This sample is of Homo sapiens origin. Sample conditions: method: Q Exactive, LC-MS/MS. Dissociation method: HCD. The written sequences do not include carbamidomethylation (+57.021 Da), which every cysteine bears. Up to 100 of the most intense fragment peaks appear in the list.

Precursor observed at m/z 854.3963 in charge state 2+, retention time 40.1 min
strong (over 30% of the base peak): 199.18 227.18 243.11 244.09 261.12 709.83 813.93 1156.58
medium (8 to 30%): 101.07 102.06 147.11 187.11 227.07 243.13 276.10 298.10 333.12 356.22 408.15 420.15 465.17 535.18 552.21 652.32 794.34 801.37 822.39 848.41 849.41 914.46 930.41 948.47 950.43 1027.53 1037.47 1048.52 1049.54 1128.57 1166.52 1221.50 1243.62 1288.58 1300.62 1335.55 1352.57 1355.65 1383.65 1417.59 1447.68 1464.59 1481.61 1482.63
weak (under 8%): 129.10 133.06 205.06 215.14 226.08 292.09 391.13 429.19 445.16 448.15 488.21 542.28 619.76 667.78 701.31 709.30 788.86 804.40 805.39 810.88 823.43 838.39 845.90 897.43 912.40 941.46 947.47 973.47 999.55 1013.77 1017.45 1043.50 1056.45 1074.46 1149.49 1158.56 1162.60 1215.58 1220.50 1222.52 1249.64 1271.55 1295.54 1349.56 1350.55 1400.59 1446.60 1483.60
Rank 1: LLEGEESRLESGM(+15.99)QN
Match confidence: 99%
Formula: C68H114N20O29S | Precursor mass error: -0.0 ppm | Matched intensity: 64% | Bond coverage: 13 of 14 | Organism: Homo sapiens
Labelled peaks: 133.06 = y1, 261.12 = y2, 408.15 = y3, 465.17 = y4, 552.21 = y5, 794.34 = y7, 950.43 = y8, 1037.47 = y9, 1166.52 = y10, 1295.54 = y11, 1352.57 = y12, 1481.61 = y13, 227.18 = b2, 356.22 = b3, 542.28 = b5, 914.46 = b8, 1027.53 = b9, 1156.58 = b10, 1243.62 = b11, 1300.62 = b12, 1447.68 = b13, 243.11 = y2-H2O, 244.09 = y2-NH3, 391.13 = y3-NH3, 448.15 = y4-NH3, 488.21 = y5-CH4SO, 535.18 = y5-NH3, 973.47 = y9-CH4SO, 1149.49 = y10-NH3, 1288.58 = y12-CH4SO, 1335.55 = y12-NH3, 667.78 = y12-H2O 2+, 1464.59 = y13-NH3, 897.43 = b8-NH3, 199.18 = a2, 205.06 = int GM(+15.99), 215.14 = int LE-CO, 243.13 = int LE, 276.10 = int M(+15.99)Q, 292.09 = int SGM(+15.99), 333.12 = int GM(+15.99)Q, 420.15 = int SGM(+15.99)Q, 445.16 = int EGEE, 101.07 = Imm-Q, 102.06 = Imm-E